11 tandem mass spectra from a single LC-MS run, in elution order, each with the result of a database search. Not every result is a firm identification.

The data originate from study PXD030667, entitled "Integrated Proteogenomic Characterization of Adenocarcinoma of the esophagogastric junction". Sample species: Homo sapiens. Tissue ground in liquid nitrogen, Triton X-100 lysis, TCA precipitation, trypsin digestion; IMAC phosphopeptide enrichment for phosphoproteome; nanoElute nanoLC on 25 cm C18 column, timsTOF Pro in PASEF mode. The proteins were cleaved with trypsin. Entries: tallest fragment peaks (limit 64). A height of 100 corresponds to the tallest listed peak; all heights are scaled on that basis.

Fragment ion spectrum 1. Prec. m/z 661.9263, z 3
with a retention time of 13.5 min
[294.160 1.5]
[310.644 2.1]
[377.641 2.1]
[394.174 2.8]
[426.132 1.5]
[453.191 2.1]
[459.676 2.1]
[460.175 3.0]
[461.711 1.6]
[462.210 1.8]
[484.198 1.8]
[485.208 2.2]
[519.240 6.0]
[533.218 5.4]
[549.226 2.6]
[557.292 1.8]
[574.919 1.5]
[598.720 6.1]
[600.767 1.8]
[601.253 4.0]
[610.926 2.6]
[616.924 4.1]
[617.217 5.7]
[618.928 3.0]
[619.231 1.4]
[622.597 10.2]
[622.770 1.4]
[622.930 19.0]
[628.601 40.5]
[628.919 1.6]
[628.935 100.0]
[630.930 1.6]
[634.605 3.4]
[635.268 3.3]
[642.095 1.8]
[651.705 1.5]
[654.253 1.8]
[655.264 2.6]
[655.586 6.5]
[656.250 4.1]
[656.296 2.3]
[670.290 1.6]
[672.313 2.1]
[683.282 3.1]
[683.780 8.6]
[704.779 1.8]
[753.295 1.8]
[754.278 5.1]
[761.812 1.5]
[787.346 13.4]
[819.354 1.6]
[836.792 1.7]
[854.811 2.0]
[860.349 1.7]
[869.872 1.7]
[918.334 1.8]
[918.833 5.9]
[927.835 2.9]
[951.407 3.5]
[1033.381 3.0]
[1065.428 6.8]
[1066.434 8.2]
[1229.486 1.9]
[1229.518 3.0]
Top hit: RHQYSDYDYHSS[Phospho]SEK picked at isotope +2
Reliability: 35%
Other contenders: RHQYSDYDYHSSS[Phospho]EK picked at isotope +2, probability 30%; RHQYSDYDYHS[Phospho]SSEK picked at isotope +2, probability 20%
Peaks accounted for under the best match:
617.217 y5
754.278 y6 +H
377.641 y6 2+
672.313 b5
787.346 b6 +D
394.174 b6 2+
1065.428 b8 +YD
533.218 b8 2+
683.282 b10 2+ +YH
918.334 b14 2+
519.240 y5-H3PO4
656.296 y6-H3PO4
819.354 y7-H3PO4
549.226 y9-H3PO4 2+
628.601 parent-H3PO4 3+
655.264 parent-H2O 3+
655.586 parent-NH3 3+
628.935 parent-H3PO4 3+ M+1
683.780 b10 2+ M+1
918.833 b14 2+ M+1
1066.434 b8 M+1

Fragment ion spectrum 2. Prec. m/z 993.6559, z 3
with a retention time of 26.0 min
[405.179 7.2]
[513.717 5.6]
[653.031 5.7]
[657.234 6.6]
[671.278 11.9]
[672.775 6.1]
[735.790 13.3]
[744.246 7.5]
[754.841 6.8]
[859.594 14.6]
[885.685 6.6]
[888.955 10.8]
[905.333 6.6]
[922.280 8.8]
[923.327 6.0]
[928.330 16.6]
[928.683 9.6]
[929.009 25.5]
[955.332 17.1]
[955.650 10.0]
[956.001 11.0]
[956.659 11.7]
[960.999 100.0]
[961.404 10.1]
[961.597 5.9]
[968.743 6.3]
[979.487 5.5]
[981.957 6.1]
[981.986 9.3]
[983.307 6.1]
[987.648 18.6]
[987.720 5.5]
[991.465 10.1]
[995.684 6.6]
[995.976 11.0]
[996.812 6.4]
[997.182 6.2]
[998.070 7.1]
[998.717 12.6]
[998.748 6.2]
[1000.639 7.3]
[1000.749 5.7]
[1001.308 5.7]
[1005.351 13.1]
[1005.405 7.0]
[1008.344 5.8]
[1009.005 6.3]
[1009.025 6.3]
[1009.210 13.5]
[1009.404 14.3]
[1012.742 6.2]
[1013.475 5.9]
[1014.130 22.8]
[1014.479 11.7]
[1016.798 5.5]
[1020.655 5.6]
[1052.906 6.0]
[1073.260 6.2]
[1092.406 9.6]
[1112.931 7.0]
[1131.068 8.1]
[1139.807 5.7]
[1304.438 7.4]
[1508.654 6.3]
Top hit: AFGES[Phospho]S[Phospho]TES[Phospho]DEEEEEGC[Carbamidomethyl]GHTHC[Carbamidomethyl]VR
Reliability: 20%
Other contenders: AFGESS[Phospho]T[Phospho]ES[Phospho]DEEEEEGC[Carbamidomethyl]GHTHC[Carbamidomethyl]VR, probability 10%; AFGES[Phospho]ST[Phospho]ES[Phospho]DEEEEEGC[Carbamidomethyl]GHTHC[Carbamidomethyl]VR, probability 10%; AFGES[Phospho]S[Phospho]T[Phospho]ESDEEEEEGC[Carbamidomethyl]GHTHC[Carbamidomethyl]VR, probability 10%
Peaks accounted for under the best match:
513.717 y8 2+
671.278 y11 2+ +EEG
735.790 y12 2+ +E
405.179 b4
1009.404 y8-NH3
960.999 parent-H3PO4 3+
987.648 parent-H2O 3+

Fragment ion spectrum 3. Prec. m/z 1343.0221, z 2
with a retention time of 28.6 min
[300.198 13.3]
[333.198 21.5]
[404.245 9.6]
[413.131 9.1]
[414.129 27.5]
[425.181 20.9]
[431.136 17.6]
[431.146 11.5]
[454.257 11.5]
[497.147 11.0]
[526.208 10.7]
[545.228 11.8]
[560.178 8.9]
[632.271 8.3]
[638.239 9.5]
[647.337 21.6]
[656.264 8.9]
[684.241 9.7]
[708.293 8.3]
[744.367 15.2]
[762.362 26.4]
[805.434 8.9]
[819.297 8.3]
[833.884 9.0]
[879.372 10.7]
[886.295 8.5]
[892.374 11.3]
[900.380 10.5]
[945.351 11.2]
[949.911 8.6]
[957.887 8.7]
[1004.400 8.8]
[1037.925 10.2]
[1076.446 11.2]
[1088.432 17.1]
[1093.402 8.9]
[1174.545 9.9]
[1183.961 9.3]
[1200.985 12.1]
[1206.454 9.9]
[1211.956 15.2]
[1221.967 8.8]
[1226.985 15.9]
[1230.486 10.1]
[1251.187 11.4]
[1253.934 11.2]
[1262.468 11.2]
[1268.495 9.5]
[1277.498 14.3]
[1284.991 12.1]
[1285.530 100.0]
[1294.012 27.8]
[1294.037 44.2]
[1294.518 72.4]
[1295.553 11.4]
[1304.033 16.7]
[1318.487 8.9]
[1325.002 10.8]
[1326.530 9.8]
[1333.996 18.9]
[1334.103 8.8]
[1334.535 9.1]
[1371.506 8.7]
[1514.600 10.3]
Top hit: EGDELEDN[Deamidated]GKNFY[Phospho]ESDDDQKEK
Reliability: 35%
Other contenders: EGDELEDNGKNFYES[Phospho]DDDQKEK picked at isotope +1, probability 15%; EGDELEDNGKNFY[Phospho]ESDDDQKEK picked at isotope +1, probability 5%
Peaks accounted for under the best match:
404.245 y3 +KEK
647.337 y5 +DQ
762.362 y6 +D
431.146 b4
1088.432 b10
744.367 y6-H2O
1076.446 y9-NH3
1318.487 y10-H2O
1183.961 y19-NH3 2+
413.131 b4-H2O
526.208 b5-H2O
886.295 b8-NH3
1294.037 parent-H3PO4 2+
1333.996 parent-H2O 2+
1334.535 parent-NH3 2+

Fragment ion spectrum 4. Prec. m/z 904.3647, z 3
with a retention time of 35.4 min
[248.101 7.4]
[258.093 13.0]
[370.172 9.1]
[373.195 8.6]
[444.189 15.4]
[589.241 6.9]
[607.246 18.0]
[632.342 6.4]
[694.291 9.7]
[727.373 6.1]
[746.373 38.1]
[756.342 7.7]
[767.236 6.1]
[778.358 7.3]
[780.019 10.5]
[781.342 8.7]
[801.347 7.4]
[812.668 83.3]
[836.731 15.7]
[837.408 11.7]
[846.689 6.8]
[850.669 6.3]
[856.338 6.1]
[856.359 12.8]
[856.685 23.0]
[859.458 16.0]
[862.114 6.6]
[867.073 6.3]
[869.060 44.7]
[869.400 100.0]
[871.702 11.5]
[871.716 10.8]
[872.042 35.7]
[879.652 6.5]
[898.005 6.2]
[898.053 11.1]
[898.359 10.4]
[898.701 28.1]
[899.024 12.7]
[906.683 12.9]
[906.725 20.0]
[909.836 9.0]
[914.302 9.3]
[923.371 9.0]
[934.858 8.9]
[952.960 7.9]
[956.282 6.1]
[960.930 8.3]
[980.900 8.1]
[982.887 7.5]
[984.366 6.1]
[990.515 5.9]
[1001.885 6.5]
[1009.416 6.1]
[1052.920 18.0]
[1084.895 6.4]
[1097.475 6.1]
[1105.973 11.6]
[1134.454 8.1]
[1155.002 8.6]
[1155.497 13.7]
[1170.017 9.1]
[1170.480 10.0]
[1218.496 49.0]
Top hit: GSMPAYSGN[Deamidated]NMDKSDS[Phospho]ELNSEVAAR
Reliability: 60%
Other contenders: GSMPAYSGNN[Deamidated]MDKSDS[Phospho]ELNSEVAAR, probability 30%
Peaks accounted for under the best match:
632.342 y6
746.373 y7 +N
859.458 y8 +L
1155.497 y10 +S[Phospho]E
923.371 y16 2+
980.900 y17 2+ +N[Deamidated]
1009.416 y18 2+ +G
1052.920 y19 2+ +S
1134.454 y20 2+ +Y
1218.496 y22 2+ +PA
812.668 y22 3+
444.189 b5
607.246 b6 +Y
694.291 b7 +S
258.093 b3-H2O
589.241 b6-H2O
248.101 a3
871.716 parent-H3PO4 3+
898.359 parent-H2O 3+
898.701 parent-NH3 3+

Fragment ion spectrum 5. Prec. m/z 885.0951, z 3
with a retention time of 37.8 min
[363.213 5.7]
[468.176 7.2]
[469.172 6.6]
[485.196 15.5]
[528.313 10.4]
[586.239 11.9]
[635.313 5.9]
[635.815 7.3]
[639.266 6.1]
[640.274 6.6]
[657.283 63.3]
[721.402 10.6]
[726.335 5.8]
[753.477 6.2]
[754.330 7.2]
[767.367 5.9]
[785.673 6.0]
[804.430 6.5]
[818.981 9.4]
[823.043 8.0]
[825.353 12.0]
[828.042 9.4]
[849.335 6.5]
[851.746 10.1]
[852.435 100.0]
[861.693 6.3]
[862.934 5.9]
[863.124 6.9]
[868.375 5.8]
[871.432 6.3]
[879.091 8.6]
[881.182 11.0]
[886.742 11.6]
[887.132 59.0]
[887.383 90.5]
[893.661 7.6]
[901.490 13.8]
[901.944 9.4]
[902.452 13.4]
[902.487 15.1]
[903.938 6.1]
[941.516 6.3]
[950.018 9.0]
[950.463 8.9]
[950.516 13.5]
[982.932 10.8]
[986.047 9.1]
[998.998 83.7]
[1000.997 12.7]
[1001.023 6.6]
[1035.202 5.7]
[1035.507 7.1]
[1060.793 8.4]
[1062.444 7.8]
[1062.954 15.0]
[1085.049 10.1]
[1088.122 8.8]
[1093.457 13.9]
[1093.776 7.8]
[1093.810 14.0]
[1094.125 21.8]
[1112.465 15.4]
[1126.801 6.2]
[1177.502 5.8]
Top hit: PNSGETAPPPPS[Phospho]PVSEKPLDTISQK
Reliability: 70%
Other contenders: PNSGETAPPPPSPVS[Phospho]EKPLDTISQK, probability 15%
Peaks accounted for under the best match:
901.490 y8
721.402 y13 2+
901.944 y16 2+ +PPS[Phospho]
950.463 y17 2+ +P
998.998 y18 2+ +P
1085.049 y20 2+ +TA
485.196 b5
586.239 b6 +T
657.283 b7 +A
754.330 b8 +P
804.430 y15-H3PO4 2+
950.018 y18-H3PO4 2+
468.176 b5-NH3
639.266 b7-H2O
868.375 b17-NH3 2+
726.335 a8
852.435 parent-H3PO4 3+
879.091 parent-H2O 3+
902.452 y16 2+ M+1
902.487 y8 M+1
950.516 y18-H3PO4 2+ M+1

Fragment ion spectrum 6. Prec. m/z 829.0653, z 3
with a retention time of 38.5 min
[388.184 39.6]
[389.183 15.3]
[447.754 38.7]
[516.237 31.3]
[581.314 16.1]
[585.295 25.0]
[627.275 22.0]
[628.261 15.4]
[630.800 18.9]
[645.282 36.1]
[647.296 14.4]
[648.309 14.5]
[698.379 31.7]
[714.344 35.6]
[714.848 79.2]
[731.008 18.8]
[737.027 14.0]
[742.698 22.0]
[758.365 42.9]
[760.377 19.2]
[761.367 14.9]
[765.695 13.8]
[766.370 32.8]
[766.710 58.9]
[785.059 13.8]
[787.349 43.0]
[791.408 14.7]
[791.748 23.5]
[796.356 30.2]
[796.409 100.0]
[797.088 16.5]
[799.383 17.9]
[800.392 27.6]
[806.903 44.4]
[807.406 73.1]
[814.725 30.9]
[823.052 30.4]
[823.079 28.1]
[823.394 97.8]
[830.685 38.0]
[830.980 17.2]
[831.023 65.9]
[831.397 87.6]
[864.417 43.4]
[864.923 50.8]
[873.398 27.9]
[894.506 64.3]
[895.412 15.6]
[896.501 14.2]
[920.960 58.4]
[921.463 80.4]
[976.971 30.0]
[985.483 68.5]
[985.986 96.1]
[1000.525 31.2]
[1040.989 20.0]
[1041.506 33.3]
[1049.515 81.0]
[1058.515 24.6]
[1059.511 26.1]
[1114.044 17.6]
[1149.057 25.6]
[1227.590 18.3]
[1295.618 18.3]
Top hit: STAQQELDGKPAS[Phospho]PTPVIVASHTA
Reliability: 95%
Modifications: phosphorylation on S13
Precursor mass error: -6.3 ppm
Backbone bonds with an ion: 11 of 23
Peptide ends: one end was not made by the enzyme
Peaks accounted for:
585.295 y6
698.379 y7 +I
894.506 y9 +PV
447.754 y9 2+
714.344 y14 2+
806.903 y16 2+ +GK
864.417 y17 2+ +D
920.960 y18 2+ +L
985.483 y19 2+ +E
1049.515 y20 2+ +Q
742.698 y21 3+ +Q
1149.057 y22 2+ +A
766.370 y22 3+
388.184 b4
516.237 b5 +Q
645.282 b6 +E
758.365 b7 +L
873.398 b8 +D
1058.515 b10 +GK
796.356 b15 2+
581.314 y12-H3PO4 2+
976.971 y19-NH3 2+
1000.525 y20-H3PO4 2+
1040.989 y20-NH3 2+
627.275 b6-H2O
628.261 b6-NH3
1295.618 b13-H3PO4
648.309 b13-H3PO4 2+
787.349 b15-H2O 2+
796.409 parent-H3PO4 3+
823.394 parent-NH3 3+
766.710 y22 3+ M+1
807.406 y16 2+ M+1
864.923 y17 2+ M+1
921.463 y18 2+ M+1
985.986 y19 2+ M+1
1059.511 b10 M+1

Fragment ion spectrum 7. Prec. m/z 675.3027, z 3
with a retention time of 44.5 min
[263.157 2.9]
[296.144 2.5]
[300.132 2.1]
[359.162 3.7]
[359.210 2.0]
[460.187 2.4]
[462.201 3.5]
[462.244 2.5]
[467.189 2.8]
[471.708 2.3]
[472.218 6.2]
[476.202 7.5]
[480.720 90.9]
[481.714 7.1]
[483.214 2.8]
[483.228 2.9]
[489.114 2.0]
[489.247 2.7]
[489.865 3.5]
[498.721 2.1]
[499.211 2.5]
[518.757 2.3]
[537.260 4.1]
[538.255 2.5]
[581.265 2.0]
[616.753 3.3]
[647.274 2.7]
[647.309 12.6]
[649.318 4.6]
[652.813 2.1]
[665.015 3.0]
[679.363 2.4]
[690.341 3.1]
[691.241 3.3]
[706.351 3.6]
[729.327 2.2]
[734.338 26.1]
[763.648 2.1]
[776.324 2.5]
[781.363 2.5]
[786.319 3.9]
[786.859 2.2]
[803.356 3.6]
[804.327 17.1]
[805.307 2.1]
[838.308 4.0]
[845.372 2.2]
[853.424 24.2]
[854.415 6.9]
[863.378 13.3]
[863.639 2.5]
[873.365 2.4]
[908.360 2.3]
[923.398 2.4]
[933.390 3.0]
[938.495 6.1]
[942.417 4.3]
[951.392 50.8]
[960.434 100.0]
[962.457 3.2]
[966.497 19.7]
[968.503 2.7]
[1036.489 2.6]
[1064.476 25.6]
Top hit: ALS[Phospho]HDSIFIPESGQDATR
Reliability: 70%
Other contenders: ALSHDS[Phospho]IFIPESGQDATR, probability 20%
Peaks accounted for under the best match:
647.309 y6
734.338 y7 +S
863.378 y8 +E
960.434 y9 +P
480.720 y9 2+
537.260 y10 2+ +I
691.241 b6
804.327 b7 +I
951.392 b8 +F
476.202 b8 2+
1064.476 b9 +I
581.265 b10 2+ +P
359.162 y7-NH3 2+
845.372 y8-H2O
942.417 y9-H2O
706.351 b7-H3PO4
786.319 b7-H2O
853.424 b8-H3PO4
933.390 b8-H2O
467.189 b8-H2O 2+
966.497 b9-H3PO4
923.398 a8
499.211 internal PESGQ

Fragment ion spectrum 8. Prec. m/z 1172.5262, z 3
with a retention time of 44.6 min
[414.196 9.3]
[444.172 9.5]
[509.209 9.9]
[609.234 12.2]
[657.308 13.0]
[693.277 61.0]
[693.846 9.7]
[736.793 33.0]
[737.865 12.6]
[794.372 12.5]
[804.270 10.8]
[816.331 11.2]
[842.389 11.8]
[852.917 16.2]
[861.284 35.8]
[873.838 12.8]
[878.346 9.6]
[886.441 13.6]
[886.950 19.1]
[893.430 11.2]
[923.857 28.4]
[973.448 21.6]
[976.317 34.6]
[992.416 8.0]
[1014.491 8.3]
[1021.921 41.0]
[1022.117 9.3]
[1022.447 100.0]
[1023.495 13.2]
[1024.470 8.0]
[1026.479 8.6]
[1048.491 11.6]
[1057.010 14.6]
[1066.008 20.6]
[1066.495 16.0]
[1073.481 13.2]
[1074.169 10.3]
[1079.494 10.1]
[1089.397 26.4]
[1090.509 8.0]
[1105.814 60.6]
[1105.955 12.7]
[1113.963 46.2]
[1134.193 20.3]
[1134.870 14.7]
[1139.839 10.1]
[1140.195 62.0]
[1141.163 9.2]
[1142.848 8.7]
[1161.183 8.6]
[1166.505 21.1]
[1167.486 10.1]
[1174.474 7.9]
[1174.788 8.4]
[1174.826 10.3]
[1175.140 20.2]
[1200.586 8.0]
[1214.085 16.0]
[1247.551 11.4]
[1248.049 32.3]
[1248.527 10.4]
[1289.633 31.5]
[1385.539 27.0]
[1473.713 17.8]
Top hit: VTPTEEHVEGPLPSPVTNGTSPAQLN[Deamidated]GGS[Phospho]AC[Carbamidomethyl]SSR picked at isotope +1
Reliability: 90%
Modifications: deamidation on N26, phosphorylation on S29 and carbamidomethylation on C31
Backbone bonds with an ion: 15 of 33
Peaks accounted for:
509.209 y4
804.270 y7 +GS[Phospho]A
861.284 y8 +G
976.317 y9 +N[Deamidated]
1089.397 y10 +L
609.234 y11 2+ +Q
1385.539 y13 +PA
693.277 y13 2+
736.793 y14 2+ +S
657.308 b6
794.372 b7 +H
893.430 b8 +V
1079.494 b10 +EG
1289.633 b12 +PL
693.846 b13 2+ +P
1473.713 b14 +S
878.346 y9-H3PO4
1057.010 b21-NH3 2+
1166.505 parent-NH3 3+
414.196 internal QLN[Deamidated]G

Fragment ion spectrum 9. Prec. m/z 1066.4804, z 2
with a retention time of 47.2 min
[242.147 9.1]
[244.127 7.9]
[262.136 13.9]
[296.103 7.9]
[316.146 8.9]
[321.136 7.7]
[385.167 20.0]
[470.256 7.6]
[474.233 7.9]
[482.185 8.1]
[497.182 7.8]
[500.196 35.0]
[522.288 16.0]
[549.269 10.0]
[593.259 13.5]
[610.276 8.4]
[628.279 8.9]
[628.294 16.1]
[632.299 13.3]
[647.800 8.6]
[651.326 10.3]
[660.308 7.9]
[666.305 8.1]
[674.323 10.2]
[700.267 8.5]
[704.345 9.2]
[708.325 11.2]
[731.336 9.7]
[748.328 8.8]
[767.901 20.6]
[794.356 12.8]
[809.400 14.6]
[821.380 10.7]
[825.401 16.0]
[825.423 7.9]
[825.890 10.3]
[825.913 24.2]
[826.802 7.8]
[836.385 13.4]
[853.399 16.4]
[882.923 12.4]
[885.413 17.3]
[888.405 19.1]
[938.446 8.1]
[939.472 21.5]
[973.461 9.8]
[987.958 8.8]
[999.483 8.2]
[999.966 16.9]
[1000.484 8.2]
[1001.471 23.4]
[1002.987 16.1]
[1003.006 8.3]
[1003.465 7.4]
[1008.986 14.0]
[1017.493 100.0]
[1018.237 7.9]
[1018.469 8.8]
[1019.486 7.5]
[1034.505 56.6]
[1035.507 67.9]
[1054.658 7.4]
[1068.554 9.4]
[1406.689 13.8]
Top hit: S[Phospho]SLDDKPQFPGASAEFIDK
Reliability: 75%
Other contenders: SS[Phospho]LDDKPQFPGASAEFIDK, probability 20%
Peaks accounted for under the best match:
262.136 y2 +DK
522.288 y4 +FI
651.326 y5 +E
809.400 y7 +SA
1034.505 y10 +PGA
1406.689 y13 +PQF
767.901 y14 2+ +K
825.423 y15 2+ +D
882.923 y16 2+ +D
939.472 y17 2+ +L
244.127 y2-H2O
385.167 b4-H3PO4
500.196 b5-H3PO4
628.294 b6-H3PO4
853.399 b8-H3PO4
1000.484 b9-H3PO4
549.269 b10-H3PO4 2+
1017.493 parent-H3PO4 2+
1035.507 y10 M+1

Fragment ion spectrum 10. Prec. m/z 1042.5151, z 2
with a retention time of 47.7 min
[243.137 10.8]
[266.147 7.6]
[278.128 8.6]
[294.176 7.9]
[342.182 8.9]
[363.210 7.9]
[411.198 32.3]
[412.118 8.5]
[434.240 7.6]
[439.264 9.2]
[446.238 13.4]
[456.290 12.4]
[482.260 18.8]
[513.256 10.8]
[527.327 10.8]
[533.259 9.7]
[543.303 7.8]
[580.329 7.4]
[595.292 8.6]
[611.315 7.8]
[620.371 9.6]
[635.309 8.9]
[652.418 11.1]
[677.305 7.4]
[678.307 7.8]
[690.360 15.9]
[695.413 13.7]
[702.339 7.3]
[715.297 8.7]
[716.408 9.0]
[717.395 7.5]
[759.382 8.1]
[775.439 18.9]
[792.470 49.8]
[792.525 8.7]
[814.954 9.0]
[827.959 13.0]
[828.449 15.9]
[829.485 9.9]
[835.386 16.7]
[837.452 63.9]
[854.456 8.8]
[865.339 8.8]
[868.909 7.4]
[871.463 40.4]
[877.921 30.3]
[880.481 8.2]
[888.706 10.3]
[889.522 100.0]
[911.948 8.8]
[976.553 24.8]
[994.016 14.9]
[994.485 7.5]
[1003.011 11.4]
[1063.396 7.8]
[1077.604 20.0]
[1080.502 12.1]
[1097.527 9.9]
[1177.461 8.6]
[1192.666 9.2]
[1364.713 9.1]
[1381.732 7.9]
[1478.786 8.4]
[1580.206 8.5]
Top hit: PFS[Phospho]PPVTSNTSPPPAAPLAR
Reliability: 90%
Modifications: phosphorylation on S3
Precursor mass error: +0.8 ppm
Backbone bonds with an ion: 9 of 19
Peaks accounted for:
456.290 y4
527.327 y5 +A
695.413 y7 +PA
792.470 y8 +P
889.522 y9 +P
976.553 y10 +S
1077.604 y11 +T
690.360 y14 2+ +TSN
1478.786 y15 +V
439.264 y4-NH3
775.439 y8-NH3
871.463 y18-H3PO4 2+
411.198 b4-H3PO4
1097.527 b11-H3PO4
266.147 internal PPA
434.240 internal PPPAA
482.260 internal PPVTS

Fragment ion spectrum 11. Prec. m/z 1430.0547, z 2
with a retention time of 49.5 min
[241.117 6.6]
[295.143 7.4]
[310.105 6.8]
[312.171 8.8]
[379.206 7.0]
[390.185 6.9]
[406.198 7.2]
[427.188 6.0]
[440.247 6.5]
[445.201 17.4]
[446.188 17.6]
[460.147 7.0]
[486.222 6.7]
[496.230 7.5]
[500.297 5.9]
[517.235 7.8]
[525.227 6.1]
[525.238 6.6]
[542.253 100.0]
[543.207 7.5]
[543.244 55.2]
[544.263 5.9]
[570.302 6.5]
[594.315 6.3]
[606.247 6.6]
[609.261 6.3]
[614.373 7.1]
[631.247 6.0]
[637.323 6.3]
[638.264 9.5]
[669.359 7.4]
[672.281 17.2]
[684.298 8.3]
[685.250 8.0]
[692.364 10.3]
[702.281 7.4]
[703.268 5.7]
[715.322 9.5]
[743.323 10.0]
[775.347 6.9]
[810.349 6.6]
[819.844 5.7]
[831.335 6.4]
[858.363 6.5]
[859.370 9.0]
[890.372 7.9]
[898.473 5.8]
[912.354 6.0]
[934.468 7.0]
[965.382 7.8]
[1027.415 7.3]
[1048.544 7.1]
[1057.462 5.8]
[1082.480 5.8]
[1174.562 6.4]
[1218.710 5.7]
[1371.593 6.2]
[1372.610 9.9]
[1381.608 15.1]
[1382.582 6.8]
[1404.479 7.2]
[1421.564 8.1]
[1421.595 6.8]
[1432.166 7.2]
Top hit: DGAELGEAGGST[Phospho]PNTVTMEMQC[Carbamidomethyl]PPGN[Deamidated]AS
Reliability: 55%
Other contenders: DGAELGEAGGST[Phospho]PN[Deamidated]TVTMEMQC[Carbamidomethyl]PPGNAS, probability 5%; DGAELGEAGGST[Phospho]PNTVTMEMQ[Deamidated]C[Carbamidomethyl]PPGNAS, probability 5%; DGAELGEAGGSTPNT[Phospho]VTMEMQC[Carbamidomethyl]PPGNAS picked at isotope +1, probability 5%
Peaks accounted for under the best match:
446.188 y5
703.268 y7 +C[Carbamidomethyl]P
831.335 y8 +Q
486.222 b5
543.244 b6 +G
672.281 b7 +E
743.323 b8 +A
685.250 y7-H2O
525.227 b6-H2O
1027.415 b12-H3PO4
1421.564 parent-NH3 2+